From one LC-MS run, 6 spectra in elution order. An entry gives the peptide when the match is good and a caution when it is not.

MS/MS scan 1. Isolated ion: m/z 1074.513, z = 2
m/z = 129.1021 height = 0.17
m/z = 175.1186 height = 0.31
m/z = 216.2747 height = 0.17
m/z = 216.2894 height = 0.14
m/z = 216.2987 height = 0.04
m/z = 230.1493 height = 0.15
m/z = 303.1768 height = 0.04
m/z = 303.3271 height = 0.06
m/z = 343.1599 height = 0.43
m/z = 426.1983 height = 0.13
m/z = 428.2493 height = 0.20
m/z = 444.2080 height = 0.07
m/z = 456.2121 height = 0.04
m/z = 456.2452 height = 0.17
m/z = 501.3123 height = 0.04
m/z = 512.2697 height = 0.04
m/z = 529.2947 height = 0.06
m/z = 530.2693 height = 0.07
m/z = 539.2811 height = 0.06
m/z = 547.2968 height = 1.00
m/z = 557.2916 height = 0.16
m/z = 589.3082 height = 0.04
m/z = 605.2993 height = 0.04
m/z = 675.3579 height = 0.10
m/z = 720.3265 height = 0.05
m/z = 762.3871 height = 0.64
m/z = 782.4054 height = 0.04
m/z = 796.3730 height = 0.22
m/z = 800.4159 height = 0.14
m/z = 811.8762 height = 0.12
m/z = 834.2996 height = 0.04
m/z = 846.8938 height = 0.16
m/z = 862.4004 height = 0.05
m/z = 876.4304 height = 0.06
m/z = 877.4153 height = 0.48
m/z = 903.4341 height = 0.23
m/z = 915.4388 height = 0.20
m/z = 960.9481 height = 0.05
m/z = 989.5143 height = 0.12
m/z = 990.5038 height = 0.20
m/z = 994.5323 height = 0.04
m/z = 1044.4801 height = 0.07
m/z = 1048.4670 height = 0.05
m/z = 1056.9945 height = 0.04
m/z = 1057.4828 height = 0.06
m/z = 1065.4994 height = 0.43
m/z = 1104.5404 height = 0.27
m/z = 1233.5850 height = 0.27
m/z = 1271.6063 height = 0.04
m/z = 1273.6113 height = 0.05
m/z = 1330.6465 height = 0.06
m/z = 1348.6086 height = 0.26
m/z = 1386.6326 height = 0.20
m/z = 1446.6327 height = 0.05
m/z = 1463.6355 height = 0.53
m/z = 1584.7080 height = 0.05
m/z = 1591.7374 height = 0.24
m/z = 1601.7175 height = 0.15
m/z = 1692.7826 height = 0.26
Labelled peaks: 175.1186 [y1]; 230.1493 [internal TK]; 303.1768 [y2]; 343.1599 [b4]; 428.2493 [a5]; 444.2080 [internal IN(+0.98)SQ]; 456.2452 [b5]; 529.2947 [a6]; 530.2693 [y4-NH3]; 539.2811 [b6-H2O]; 547.2968 [y4]; 557.2916 [b6]; 675.3579 [y5]; 762.3871 [y6]; 782.4054 [b8-H2O]; 796.3730 [y13++]; 800.4159 [b8]; 846.8938 [y14++]; 877.4153 [y7]; 903.4341 [y15++]; 915.4388 [b9]; 960.9481 [y16++]; 990.5038 [y8]; 1044.4801 [b10]; 1065.4994 [precursor-H2O++]; 1104.5404 [y9]; 1233.5850 [y10]; 1271.6063 [b12]; 1348.6086 [y11]; 1386.6326 [b13]; 1463.6355 [y12]; 1584.7080 [b15-NH3]; 1591.7374 [y13]; 1601.7175 [b15]; 1692.7826 [y14]
Proposed peptide: GGLDLTKDDENIN(+0.98)SQPFQR (99%)

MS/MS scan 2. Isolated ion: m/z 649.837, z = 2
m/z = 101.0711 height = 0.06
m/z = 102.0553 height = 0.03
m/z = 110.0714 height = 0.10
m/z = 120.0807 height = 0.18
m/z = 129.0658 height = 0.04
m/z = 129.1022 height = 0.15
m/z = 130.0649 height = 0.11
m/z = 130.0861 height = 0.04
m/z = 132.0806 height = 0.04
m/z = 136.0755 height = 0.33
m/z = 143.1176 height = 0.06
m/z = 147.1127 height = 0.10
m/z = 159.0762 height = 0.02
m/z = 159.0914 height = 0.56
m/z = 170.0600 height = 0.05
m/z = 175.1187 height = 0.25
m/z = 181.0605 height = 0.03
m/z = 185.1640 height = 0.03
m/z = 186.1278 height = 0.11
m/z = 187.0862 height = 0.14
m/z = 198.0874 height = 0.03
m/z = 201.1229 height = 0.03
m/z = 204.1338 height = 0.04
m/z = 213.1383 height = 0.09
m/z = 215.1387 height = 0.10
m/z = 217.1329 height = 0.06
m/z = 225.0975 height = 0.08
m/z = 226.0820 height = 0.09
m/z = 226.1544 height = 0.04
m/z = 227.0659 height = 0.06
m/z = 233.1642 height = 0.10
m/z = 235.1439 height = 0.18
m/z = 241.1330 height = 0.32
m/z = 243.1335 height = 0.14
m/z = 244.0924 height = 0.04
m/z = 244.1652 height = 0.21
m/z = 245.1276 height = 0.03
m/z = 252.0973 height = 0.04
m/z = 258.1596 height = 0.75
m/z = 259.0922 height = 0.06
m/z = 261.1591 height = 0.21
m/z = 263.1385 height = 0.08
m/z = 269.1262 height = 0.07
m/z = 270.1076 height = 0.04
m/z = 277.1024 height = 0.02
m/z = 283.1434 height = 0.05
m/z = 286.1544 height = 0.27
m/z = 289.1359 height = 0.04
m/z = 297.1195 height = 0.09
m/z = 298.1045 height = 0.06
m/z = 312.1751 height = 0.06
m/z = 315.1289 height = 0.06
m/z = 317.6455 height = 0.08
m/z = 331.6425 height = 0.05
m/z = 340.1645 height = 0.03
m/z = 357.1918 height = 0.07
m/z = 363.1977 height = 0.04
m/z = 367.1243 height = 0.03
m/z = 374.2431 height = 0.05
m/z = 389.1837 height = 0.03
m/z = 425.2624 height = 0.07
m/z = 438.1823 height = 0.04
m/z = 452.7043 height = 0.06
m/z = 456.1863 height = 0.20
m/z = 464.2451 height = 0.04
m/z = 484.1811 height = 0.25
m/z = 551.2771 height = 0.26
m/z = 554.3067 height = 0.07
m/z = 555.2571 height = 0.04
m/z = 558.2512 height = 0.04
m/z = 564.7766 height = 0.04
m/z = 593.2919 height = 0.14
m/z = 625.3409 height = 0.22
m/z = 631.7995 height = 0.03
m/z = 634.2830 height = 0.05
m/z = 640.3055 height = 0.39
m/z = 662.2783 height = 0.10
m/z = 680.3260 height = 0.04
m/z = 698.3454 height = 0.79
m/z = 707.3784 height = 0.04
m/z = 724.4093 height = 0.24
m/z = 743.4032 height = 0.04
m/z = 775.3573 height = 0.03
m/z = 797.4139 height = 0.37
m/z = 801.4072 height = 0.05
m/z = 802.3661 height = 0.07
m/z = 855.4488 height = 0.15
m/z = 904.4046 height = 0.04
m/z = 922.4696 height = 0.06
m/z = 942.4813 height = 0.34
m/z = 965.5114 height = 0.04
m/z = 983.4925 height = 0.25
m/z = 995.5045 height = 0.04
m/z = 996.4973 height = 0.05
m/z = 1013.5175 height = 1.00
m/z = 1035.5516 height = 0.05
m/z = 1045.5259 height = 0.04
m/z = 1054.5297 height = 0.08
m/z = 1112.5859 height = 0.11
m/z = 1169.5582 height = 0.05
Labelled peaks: 110.0714 [H immonium]; 159.0914 [W immonium]; 175.1187 [y1]; 258.1596 [a2]; 286.1544 [b2]; 312.1751 [y2]; 357.1918 [b3]; 389.1837 [internal VASM]; 554.3067 [y4]; 625.3409 [y5]; 707.3784 [y6-NH3]; 724.4093 [y6]; 855.4488 [y7]; 942.4813 [y8]; 995.5045 [y9-H2O]; 996.4973 [y9-NH3]; 1013.5175 [y9]; 1112.5859 [y10]
Proposed peptide: WVASMVAE(+14.02)VHR (55%)

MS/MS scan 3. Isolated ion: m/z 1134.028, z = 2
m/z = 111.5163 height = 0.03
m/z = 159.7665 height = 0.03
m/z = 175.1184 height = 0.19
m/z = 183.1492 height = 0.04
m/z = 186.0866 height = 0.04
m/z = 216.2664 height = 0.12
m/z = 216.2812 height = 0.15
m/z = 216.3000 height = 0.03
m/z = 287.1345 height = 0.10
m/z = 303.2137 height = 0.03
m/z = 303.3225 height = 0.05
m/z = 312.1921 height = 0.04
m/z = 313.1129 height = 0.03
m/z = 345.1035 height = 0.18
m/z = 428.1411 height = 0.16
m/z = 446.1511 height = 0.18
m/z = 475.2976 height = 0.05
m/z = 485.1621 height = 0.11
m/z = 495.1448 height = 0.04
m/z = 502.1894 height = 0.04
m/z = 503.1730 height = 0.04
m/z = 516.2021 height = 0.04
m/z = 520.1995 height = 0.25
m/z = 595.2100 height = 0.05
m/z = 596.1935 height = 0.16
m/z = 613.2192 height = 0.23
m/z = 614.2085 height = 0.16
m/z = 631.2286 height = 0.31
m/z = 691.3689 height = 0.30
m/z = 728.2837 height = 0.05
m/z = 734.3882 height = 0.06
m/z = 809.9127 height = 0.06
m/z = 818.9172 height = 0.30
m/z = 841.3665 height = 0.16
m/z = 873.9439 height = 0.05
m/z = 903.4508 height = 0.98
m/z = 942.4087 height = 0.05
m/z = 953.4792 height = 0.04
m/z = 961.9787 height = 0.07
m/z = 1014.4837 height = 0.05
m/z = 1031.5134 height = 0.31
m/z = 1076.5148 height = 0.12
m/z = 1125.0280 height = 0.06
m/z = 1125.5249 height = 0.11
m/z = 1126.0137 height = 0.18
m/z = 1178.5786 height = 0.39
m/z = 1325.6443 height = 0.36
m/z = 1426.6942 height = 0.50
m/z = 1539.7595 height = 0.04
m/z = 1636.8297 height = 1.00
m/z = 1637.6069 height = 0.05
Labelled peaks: 175.1184 [y1]; 186.0866 [internal GQ]; 287.1345 [internal TGQ]; 303.2137 [y2]; 312.1921 [internal PIT]; 345.1035 [b4]; 428.1411 [b5-H2O]; 446.1511 [b5]; 475.2976 [y4]; 485.1621 [b6-H2O]; 503.1730 [b6]; 613.2192 [b7-H2O]; 614.2085 [b7-NH3]; 631.2286 [b7]; 691.3689 [y6]; 728.2837 [b8]; 734.3882 [internal PITFFQ]; 809.9127 [y14-H2O++]; 818.9172 [y14++]; 841.3665 [b9]; 873.9439 [y15-H2O++]; 903.4508 [y8]; 942.4087 [b10]; 961.9787 [y17++]; 1014.4837 [y9-NH3]; 1031.5134 [y9]; 1076.5148 [y20++]; 1125.0280 [precursor-H2O++]; 1125.5249 [precursor-NH3++]; 1178.5786 [y10]; 1325.6443 [y11]; 1426.6942 [y12]; 1636.8297 [y14]
Proposed peptide: N(+0.98)GGDTGQPITFFQPDSETAKR (99%)

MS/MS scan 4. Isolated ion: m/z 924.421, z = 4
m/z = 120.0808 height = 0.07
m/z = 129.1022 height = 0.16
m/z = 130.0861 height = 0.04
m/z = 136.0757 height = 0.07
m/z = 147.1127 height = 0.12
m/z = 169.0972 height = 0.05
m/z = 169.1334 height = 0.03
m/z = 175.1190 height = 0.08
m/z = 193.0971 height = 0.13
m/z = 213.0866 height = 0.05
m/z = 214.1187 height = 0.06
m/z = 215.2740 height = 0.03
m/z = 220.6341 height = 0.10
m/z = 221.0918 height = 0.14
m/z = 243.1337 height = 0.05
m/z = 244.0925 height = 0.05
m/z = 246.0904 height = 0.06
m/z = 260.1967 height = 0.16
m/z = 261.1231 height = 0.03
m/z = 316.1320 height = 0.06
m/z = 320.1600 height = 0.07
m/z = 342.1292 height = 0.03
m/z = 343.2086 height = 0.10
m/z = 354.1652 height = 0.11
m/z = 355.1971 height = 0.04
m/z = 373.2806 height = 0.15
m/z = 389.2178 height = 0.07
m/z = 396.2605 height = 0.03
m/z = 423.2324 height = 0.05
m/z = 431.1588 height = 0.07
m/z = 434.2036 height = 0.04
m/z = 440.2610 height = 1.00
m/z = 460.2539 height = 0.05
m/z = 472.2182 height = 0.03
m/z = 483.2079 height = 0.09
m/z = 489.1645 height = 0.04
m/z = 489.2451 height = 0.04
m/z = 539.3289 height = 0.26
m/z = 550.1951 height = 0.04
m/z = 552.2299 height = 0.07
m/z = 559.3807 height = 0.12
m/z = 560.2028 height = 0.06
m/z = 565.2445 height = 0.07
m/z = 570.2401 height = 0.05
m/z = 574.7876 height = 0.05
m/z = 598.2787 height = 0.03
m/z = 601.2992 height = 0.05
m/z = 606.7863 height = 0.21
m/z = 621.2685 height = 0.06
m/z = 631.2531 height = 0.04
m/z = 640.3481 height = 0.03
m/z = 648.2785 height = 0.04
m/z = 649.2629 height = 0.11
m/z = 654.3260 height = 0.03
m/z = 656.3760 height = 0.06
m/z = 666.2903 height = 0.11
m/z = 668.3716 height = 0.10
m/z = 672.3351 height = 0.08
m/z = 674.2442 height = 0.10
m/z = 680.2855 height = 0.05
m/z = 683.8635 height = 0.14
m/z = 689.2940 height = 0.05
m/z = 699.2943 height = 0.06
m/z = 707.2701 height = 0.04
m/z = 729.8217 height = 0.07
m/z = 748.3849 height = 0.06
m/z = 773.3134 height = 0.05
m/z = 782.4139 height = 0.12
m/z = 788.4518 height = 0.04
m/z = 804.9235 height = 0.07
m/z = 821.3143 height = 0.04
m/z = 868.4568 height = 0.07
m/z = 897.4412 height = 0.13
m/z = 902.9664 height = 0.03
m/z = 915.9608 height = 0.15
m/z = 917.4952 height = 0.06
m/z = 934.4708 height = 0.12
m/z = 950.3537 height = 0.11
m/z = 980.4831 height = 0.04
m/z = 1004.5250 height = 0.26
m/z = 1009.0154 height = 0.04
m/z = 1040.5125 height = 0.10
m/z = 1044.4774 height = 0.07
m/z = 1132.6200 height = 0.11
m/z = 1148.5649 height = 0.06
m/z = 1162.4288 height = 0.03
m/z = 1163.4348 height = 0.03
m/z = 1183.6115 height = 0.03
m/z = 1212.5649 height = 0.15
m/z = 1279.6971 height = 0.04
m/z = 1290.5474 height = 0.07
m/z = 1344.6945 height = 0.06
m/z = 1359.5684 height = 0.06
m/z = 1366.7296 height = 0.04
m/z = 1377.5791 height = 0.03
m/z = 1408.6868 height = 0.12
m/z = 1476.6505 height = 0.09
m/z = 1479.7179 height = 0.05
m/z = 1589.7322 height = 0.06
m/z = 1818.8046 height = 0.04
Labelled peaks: 120.0808 [F immonium]; 136.0757 [Y immonium]; 175.1190 [y1]; 193.0971 [a2]; 220.6341 [y4++]; 221.0918 [b2]; 316.1320 [internal PAM(+15.99)]; 320.1600 [b3]; 342.1292 [internal EPD]; 343.2086 [y3]; 389.2178 [internal PYK]; 396.2605 [internal KAPV]; 423.2324 [y4-NH3]; 431.1588 [internal PAM(+15.99)D]; 440.2610 [y4]; 460.2539 [internal PYKA]; 539.3289 [y5]; 574.7876 [y11-CH4SO++]; 598.2787 [y11-NH3++]; 601.2992 [internal PDPYK]; 606.7863 [y11++]; 656.3760 [internal PYKAPV]; 668.3716 [y6]; 672.3351 [internal PDPYKA]; 674.2442 [internal PAM(+15.99)DNE]; 782.4139 [y7]; 897.4412 [y8]; 934.4708 [y17++]; 980.4831 [y9-CH4SO]; 1040.5125 [y19++]; 1044.4774 [y9]; 1148.5649 [y11-CH4SO]; 1212.5649 [y11]; 1344.6945 [y13-CH4SO]; 1408.6868 [y13]; 1479.7179 [y14]
Proposed peptide: GYVE(+14.02)MTPED(+14.02)MAFSEPDPYKAPVPAM(+15.99)DNEVPPAR (30%); alternatively GYVEMTPE(+14.02)D(+14.02)MAFSEPDPYKAPVPAM(+15.99)DNEVPPAR (30%); alternatively GYVE(+14.02)MTPE(+14.02)DMAFSEPDPYKAPVPAM(+15.99)DNEVPPAR (15%); alternatively GYVEMTPED(+14.02)MAFSE(+14.02)PDPYKAPVPAM(+15.99)DNEVPPAR (10%)
The doubt is over which residue is modified.

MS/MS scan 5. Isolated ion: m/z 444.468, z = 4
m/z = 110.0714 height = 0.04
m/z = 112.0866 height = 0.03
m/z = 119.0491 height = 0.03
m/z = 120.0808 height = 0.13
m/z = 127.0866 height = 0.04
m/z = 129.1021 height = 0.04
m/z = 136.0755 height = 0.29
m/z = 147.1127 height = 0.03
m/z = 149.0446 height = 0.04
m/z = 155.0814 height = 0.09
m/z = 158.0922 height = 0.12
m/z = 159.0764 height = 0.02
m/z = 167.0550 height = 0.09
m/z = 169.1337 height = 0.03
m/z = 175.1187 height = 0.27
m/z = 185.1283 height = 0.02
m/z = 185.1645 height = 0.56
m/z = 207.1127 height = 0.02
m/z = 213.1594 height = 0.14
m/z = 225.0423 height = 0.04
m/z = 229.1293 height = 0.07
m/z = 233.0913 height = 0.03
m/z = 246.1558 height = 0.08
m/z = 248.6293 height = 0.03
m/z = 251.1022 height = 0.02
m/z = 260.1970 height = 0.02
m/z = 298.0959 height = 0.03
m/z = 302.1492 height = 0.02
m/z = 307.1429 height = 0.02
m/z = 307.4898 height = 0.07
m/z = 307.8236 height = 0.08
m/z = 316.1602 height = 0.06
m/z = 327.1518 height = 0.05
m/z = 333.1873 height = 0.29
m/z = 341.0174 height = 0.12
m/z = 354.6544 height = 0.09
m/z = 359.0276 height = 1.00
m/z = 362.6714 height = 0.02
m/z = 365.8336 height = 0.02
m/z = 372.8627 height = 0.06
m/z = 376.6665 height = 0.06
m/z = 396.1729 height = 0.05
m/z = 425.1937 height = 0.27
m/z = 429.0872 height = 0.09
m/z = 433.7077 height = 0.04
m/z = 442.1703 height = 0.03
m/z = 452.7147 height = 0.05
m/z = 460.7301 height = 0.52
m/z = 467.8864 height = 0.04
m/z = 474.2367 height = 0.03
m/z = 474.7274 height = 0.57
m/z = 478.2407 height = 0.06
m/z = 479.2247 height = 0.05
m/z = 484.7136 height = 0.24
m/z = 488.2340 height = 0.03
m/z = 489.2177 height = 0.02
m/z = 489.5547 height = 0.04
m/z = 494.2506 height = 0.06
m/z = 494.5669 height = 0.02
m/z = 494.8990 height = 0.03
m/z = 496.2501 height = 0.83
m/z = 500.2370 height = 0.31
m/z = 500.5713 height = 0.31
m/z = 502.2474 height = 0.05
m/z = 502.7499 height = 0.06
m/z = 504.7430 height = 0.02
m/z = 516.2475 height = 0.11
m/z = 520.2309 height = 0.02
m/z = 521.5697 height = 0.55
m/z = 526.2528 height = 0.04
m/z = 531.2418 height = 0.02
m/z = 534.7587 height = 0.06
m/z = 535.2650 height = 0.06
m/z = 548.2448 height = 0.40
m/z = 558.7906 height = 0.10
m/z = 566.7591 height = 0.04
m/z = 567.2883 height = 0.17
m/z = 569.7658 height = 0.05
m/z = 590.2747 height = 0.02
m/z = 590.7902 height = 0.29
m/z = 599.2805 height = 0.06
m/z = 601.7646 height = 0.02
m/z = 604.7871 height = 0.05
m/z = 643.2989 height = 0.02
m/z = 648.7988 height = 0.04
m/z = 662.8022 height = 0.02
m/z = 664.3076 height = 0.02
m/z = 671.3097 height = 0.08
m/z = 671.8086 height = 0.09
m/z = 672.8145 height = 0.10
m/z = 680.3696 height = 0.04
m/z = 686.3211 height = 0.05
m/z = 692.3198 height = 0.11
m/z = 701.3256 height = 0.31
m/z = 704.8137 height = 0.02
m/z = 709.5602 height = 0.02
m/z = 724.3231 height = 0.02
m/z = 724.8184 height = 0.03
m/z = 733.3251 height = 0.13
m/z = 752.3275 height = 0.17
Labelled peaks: 112.0866 [R-NH3 immonium]; 120.0808 [F immonium]; 136.0755 [Y immonium]; 158.0922 [y1-NH3]; 175.1187 [y1]; 185.1645 [a2]; 213.1594 [b2]; 229.1293 [y2-NH3]; 246.1558 [y2]; 248.6293 [y4++]; 302.1492 [internal PGF]; 316.1602 [y3-NH3]; 333.1873 [y3]; 478.2407 [y4-H2O]; 479.2247 [y4-NH3]; 496.2501 [y4]; 567.2883 [y5]; 672.8145 [y12-CH4SO++]; 680.3696 [y6]; 701.3256 [y13-CH4SO++]; 704.8137 [y12++]; 724.3231 [y13-H2O++]; 724.8184 [y13-NH3++]; 733.3251 [y13++]; 752.3275 [b7]
Proposed peptide: LVPGFEAPVM(+15.99)LAYSAR, carrying a calcium ion in place of two protons (+37.947 Da) at an undetermined site (90%)

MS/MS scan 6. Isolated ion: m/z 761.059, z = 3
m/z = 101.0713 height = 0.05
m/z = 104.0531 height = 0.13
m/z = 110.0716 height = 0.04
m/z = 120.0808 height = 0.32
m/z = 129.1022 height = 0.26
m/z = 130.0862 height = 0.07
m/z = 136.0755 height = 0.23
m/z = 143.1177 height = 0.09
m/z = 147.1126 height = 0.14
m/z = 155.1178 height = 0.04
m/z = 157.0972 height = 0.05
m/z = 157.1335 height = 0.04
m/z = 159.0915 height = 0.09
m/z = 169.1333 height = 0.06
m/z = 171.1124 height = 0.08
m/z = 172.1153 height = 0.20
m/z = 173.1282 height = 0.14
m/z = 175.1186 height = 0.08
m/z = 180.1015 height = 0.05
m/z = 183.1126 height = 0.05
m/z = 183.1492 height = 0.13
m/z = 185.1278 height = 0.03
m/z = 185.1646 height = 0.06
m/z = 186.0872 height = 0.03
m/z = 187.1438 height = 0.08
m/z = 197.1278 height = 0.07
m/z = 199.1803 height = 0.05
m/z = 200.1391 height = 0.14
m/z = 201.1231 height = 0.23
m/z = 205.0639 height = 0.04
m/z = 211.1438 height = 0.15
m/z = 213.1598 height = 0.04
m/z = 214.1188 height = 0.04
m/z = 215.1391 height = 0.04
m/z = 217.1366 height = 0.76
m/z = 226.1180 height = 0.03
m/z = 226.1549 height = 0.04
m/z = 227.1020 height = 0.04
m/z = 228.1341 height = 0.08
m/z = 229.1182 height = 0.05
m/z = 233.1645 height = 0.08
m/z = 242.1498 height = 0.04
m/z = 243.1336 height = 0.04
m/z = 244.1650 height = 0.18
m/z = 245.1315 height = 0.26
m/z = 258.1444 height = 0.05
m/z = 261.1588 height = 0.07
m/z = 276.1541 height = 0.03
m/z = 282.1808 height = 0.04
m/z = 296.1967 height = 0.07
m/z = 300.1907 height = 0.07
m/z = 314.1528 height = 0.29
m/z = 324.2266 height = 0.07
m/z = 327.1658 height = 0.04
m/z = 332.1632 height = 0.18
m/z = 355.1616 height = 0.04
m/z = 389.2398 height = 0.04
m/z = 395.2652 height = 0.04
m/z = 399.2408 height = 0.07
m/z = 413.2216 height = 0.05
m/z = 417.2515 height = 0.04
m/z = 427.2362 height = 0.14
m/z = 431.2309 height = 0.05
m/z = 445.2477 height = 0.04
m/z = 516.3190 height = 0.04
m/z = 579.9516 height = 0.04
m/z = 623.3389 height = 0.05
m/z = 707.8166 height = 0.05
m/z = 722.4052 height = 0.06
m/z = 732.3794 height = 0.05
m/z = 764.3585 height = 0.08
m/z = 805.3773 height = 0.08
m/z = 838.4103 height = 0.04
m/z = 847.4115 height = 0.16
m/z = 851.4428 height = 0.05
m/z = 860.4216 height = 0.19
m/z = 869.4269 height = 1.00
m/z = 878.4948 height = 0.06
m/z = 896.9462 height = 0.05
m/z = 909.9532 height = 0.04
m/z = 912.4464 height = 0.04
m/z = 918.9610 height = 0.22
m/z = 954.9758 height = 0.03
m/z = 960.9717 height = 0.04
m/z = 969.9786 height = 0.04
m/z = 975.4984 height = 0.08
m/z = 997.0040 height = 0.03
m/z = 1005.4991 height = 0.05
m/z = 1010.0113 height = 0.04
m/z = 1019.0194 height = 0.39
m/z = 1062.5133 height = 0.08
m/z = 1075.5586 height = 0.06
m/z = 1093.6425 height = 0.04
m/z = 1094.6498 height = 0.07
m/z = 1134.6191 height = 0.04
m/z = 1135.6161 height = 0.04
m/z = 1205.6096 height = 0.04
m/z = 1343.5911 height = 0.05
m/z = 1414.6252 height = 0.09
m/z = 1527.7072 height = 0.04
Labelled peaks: 104.0531 [M immonium]; 120.0808 [F immonium]; 129.1022 [y1-H2O]; 130.0862 [y1-NH3]; 143.1177 [internal GL-CO]; 147.1126 [y1]; 157.1335 [internal LA-CO]; 169.1333 [internal VP-CO]; 171.1124 [internal GL]; 173.1282 [internal LS-CO]; 183.1126 [internal LS-H2O]; 183.1492 [internal PL-CO]; 185.1278 [internal LA]; 185.1646 [internal IV-CO]; 186.0872 [internal AGG]; 197.1278 [internal VP]; 201.1231 [internal LS]; 211.1438 [internal PL]; 213.1598 [internal IV]; 217.1366 [a2]; 226.1549 [y2-H2O]; 228.1341 [internal GGL]; 233.1645 [internal LF-CO]; 242.1498 [internal LAG]; 244.1650 [y2]; 245.1315 [b2]; 261.1588 [internal LF]; 282.1808 [internal SIV-H2O]; 300.1907 [internal SIV]; 314.1528 [b3-H2O]; 324.2266 [internal PLL]; 332.1632 [b3]; 395.2652 [internal PLLA]; 417.2515 [a4]; 427.2362 [b4-H2O]; 445.2477 [b4]; 707.8166 [y16++]; 764.3585 [y17++]; 860.4216 [y19-H2O++]; 869.4269 [y19++]; 909.9532 [y20-H2O++]; 918.9610 [y20++]; 975.4984 [y21++]; 1010.0113 [y22-H2O++]; 1019.0194 [y22++]; 1075.5586 [y23++]; 1343.5911 [y15]; 1414.6252 [y16]; 1527.7072 [y17]
Proposed peptide: MLSIVPLLAGGGLFETGAGGSAPK plus a calcium ion in place of two protons (+37.947 Da), site not determined (40%)

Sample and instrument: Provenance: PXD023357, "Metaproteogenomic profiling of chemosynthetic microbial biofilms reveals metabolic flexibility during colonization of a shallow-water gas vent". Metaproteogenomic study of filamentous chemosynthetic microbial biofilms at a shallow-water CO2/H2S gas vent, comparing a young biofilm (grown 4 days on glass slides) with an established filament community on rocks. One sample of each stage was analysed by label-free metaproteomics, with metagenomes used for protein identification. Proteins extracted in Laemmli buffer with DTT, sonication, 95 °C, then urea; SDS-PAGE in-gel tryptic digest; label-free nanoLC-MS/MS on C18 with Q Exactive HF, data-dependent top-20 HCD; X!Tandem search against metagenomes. Sample details: organism: microbial mat metagenome (Epsilon- and Gammaproteobacteria); material: filamentous microbial biofilm; setting: shallow-water marine gas vent, about 3 m depth; extract: total protein, Laemmli buffer and urea, in-gel trypsin digest; method: label-free nanoLC-MS/MS, C18, Q Exactive HF, data-dependent acquisition. Proteins were digested with trypsin.